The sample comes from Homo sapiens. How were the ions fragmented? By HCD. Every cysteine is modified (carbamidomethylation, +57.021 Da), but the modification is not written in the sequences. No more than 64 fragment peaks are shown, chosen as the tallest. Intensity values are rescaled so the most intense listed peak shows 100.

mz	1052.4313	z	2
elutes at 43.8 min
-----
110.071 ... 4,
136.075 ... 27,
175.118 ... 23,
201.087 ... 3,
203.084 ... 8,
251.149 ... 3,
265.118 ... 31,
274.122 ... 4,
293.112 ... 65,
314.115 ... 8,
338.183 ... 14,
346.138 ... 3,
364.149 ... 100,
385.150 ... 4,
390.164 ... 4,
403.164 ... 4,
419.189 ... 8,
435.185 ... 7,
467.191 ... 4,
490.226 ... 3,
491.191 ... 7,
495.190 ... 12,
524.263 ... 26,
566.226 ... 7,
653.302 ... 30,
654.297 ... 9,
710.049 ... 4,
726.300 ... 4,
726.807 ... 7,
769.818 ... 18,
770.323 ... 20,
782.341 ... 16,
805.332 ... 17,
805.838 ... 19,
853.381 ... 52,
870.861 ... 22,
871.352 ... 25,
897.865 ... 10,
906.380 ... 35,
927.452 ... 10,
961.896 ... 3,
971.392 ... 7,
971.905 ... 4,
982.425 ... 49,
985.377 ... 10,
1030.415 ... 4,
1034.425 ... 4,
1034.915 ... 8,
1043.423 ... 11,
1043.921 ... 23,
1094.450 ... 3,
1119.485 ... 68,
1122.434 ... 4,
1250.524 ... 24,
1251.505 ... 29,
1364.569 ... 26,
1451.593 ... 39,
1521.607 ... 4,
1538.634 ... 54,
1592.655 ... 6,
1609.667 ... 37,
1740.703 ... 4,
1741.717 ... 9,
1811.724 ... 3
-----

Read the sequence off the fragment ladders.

The neutral mass calculated from the precursor m/z 1052.4313 and charge 2+ is 2102.848 Da.

y series (read from the C-terminus; start 19.018, water plus a proton):
y1 175.118: +156.100 = R
y2 338.183: +163.065 = Y
y3 524.263: +186.080 = W
y4 653.302: +129.039 = E
y5 782.341: +129.039 = E
y6 853.381: +71.040 = A
y7 982.425: +129.044 = E
y8 1119.485: +137.060 = H
y9 1250.524: +131.039 = M
y10 1364.569: +114.045 = N
y11 1451.593: +87.024 = S
y12 1538.634: +87.041 = S
y13 1609.667: +71.033 = A
y14 1740.703: +131.036 = M
y15 1811.724: +71.021 = A
MH+ minus the last y ion: 292.13 = an unassigned stretch

For the b series, read from the N-terminus and start from a proton (1.007):
b2 293.112: +292.105 = possibly E + Y
b3 364.149: +71.037 = A
b4 495.190: +131.041 = M
b5 566.226: +71.036 = A
b? 985.377: +419.151 = an unassigned stretch
b? 1122.434: +137.057 = H

The steps fix [gap 292.105]AMASSNMHEAEEWYR, where a mass stands for residues that they leave open.

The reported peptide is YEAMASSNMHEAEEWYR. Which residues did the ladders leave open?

YE accounts for the 292.105 gap (calc. 292.106).
Calculated mass 2102.846 Da; observed 2102.848 Da.

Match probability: 99%
Fragment assignments: 175.118 (y1), 338.183 (y2), 524.263 (y3), 653.302 (y4), 782.341 (y5), 853.381 (y6), 982.425 (y7), 1119.485 (y8), 1250.524 (y9), 1364.569 (y10), 1451.593 (y11), 726.300 (y11(2+)), 1538.634 (y12), 769.818 (y12(2+)), 1609.667 (y13), 805.332 (y13(2+)), 1740.703 (y14), 870.861 (y14(2+)), 1811.724 (y15), 906.380 (y15(2+)), 293.112 (b2), 364.149 (b3), 495.190 (b4), 566.226 (b5), 985.377 (b9), 1122.434 (b10), 1521.607 (y12-NH3), 1592.655 (y13-NH3), 897.865 (y15-NH3(2+)), 961.896 (y16-H2O(2+)), 346.138 (b3-H2O), 265.118 (a2), 1043.423 (prec-H2O(2+)), 1043.921 (prec-NH3(2+)), 201.087 (EA internal), 203.084 (AM internal), 274.122 (AMA internal), 403.164 (EAMA internal), 467.191 (HEAE internal), 110.071 (H immonium), 136.075 (Y immonium), 726.807 (y11(2+) iso1), 770.323 (y12(2+) iso1), 805.838 (y13(2+) iso1)